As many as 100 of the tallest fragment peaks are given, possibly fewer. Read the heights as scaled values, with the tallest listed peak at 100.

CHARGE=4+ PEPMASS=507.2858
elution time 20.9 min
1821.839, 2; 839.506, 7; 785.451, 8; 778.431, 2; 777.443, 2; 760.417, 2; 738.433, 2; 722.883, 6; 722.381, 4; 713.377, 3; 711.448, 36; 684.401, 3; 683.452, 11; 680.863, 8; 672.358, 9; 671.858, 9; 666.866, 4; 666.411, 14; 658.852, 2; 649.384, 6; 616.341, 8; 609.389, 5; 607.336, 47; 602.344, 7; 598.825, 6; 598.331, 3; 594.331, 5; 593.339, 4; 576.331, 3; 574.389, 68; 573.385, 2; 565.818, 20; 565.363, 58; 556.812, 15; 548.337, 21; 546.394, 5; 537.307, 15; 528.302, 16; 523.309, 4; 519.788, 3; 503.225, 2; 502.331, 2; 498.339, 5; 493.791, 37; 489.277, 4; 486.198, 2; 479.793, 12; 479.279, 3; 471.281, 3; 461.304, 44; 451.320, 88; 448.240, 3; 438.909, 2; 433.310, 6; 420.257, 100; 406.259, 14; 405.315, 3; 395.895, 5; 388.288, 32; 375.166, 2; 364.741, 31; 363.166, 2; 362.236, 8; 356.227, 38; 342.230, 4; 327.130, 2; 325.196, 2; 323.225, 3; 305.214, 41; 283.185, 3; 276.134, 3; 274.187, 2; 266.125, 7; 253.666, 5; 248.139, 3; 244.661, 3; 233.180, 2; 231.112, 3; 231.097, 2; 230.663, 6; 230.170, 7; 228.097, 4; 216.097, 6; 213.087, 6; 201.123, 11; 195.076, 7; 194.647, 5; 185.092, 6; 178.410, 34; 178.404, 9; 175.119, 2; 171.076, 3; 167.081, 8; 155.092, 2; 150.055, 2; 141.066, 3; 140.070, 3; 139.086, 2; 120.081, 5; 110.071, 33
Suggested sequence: [TMTpro]-GVLHQFSGTETNK[TMTpro] (prob. 0.99)
PTMs: a TMTpro tag on the N-terminus and a TMTpro tag on K13; Elemental formula: C77[13C]14H146N20[15N]4O27; Calculated monoisotopic mass: 2025.1140 Da; Precursor error: +0.0 ppm; Bond coverage: 12 of 12; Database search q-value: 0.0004; Protein match: Adenylate kinase 4, mitochondrial (AK4, P27144); Order not fixed by the main ion series: none
Fragment assignments: y1 (451.320); y2 (565.363); y2(2+) (283.185); y3 (666.411); b1 (362.236); b2 (461.304); b3 (574.389); b4 (711.448); b4(2+) (356.227); b5 (839.506); b5(2+) (420.257); b6(2+) (493.791); b7(2+) (537.307); b8(2+) (565.818); b9(2+) (616.341); b10(2+) (680.863); y2-NH3 (548.337); y3-NH3 (649.384); y3-NH3(2+) (325.196); y4-H2O (777.443); y4-NH3 (778.431); b7-H2O(2+) (528.302); b8-H2O(2+) (556.812); b9-H2O(2+) (607.336); b10-H2O(2+) (671.858); b11-H2O(2+) (722.381); a2 (433.310); a3 (546.394); a4 (683.452); internal-TE-H2O (213.087); internal-TN (216.097); internal-TE (231.097); internal-QF-CO (248.139); internal-HQ (266.125); internal-QF (276.134); internal-QFS (363.166); immonium H (110.071); immonium F (120.081); whole tag (305.214); b10-H2O(2+) isotope (672.358); b11-H2O(2+) isotope (722.883)

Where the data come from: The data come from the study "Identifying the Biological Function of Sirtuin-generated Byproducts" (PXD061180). organism=Homo sapiens. Conditions of this sample: strain: HCT116; material: cell lysate; extract: soluble fraction after 48-58 °C heat gradient; multiplexed treatments: water control, O-acetyl-ADP-ribose, ADP-ribose, nicotinamide, NAD, AMP (1 mM each). Digestion was done with trypsin. These are HCD spectra acquired on Orbitrap Fusion Lumos.